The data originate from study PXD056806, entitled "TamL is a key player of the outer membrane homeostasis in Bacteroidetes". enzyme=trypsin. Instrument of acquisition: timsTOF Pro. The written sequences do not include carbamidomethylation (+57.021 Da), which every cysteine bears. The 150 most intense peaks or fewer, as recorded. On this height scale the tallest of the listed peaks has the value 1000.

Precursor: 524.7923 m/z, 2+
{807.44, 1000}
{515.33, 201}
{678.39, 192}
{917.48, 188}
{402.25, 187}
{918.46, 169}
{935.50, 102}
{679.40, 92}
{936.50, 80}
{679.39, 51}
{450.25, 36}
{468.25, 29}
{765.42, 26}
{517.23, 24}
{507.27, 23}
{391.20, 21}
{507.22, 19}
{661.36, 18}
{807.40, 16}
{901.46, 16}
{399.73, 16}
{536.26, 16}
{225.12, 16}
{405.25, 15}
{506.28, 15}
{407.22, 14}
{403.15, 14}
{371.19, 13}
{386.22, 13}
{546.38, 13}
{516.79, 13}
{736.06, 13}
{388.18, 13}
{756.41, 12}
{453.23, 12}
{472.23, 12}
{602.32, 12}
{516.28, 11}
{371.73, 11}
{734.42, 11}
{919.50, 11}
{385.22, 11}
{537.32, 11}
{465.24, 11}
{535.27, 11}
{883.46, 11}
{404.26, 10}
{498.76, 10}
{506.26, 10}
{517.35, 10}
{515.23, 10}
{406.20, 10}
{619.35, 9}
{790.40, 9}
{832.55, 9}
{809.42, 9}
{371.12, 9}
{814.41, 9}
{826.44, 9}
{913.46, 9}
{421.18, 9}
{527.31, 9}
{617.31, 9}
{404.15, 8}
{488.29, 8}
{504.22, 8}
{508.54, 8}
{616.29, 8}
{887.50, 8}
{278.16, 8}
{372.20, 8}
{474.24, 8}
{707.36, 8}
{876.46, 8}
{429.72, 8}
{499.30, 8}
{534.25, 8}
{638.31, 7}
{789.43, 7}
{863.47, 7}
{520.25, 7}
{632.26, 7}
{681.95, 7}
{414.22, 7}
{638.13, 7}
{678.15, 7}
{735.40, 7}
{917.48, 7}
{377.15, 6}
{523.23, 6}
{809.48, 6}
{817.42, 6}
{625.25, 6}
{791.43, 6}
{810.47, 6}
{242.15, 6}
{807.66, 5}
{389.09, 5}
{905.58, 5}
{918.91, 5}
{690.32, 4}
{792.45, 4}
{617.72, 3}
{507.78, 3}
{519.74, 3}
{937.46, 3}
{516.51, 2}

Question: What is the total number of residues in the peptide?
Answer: Peptide length = 8 residues.

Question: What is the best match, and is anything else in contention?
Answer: LQEYINLR
Certainty: secure

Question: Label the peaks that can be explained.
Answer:
ion	m/z
y3	402.25
y4	515.33
y5	678.39
y6	807.44
y7	935.50
y7 2+	468.25
b2	242.15
b3	371.19
b4	534.25
y3-NH3	385.22
y5-NH3	661.36
y6-H2O	789.43
y6-NH3	790.40
y7-H2O	917.48
y7-NH3	918.46
b2-NH3	225.12
b4-NH3	517.23
a4	506.26
precursor-NH3 2+	516.28
y5 13C	679.39
y5 13C	679.40
y7 13C	936.50

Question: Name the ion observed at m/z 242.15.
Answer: m/z 242.15 is b2: the first 2 residues (LQ), charge 1+.

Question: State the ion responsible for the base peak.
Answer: m/z 807.44 is identified as y6, representing the last 6 residues (EYINLR), charge 1+.

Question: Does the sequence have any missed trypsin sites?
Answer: Zero.